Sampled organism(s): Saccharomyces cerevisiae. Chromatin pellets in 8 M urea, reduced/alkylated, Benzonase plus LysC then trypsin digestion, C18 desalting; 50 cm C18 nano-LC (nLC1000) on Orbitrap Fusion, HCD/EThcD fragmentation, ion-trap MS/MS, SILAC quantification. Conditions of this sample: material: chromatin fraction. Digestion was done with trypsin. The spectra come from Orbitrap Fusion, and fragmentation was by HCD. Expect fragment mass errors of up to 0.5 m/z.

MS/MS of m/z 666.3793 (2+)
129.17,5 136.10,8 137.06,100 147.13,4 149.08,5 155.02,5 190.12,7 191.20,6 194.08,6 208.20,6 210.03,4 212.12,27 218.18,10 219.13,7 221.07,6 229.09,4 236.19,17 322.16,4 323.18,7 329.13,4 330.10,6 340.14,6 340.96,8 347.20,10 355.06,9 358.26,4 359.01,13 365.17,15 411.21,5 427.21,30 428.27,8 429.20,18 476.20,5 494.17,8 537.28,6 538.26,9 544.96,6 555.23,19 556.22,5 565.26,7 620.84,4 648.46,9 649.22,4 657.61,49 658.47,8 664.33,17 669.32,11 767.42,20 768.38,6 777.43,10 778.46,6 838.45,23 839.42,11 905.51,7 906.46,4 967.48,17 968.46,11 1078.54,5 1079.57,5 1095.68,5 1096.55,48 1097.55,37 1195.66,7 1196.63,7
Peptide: K[Label:13C(6)15N(2)]VEEAVLQSQGK[Label:13C(6)15N(2)] [0.99]
Formula: C44[13C]12H98N12[15N]4O20; Calculated mass: 1330.7427 Da; Mass error: +1.0 ppm; From protein: Nuclear GTP-binding protein NUG1 (NUG1, P40010); Position in protein: 195-206; Taxon: Saccharomyces cerevisiae; Residues the ladder does not order: none
Explained peaks:
137.06,y(1)-H2O
155.02,y(1)
194.08,y(2)-H2O
208.20,a(2)
212.12,y(2)
218.18,b(2)-H2O
236.19,b(2)
322.16,y(3)-H2O
323.18,y(3)-NH3
340.14,y(3)
347.20,b(3)-H2O
365.17,b(3)
427.21,y(4)
428.27,y(4) iso1
476.20,b(4)-H2O
494.17,b(4)
538.26,y(5)-NH3
555.23,y(5)
556.22,y(5) iso1
565.26,b(5)
657.61,precursor-H2O 2+
664.33,b(6)
767.42,y(7)
768.38,y(7) iso1
777.43,b(7)
778.46,b(7) iso1
838.45,y(8)
839.42,y(8) iso1
905.51,b(8)
906.46,b(8) iso1
967.48,y(9)
968.46,y(9) iso1
1078.54,y(10)-H2O
1079.57,y(10)-NH3
1096.55,y(10)
1097.55,y(10) iso1
1195.66,y(11)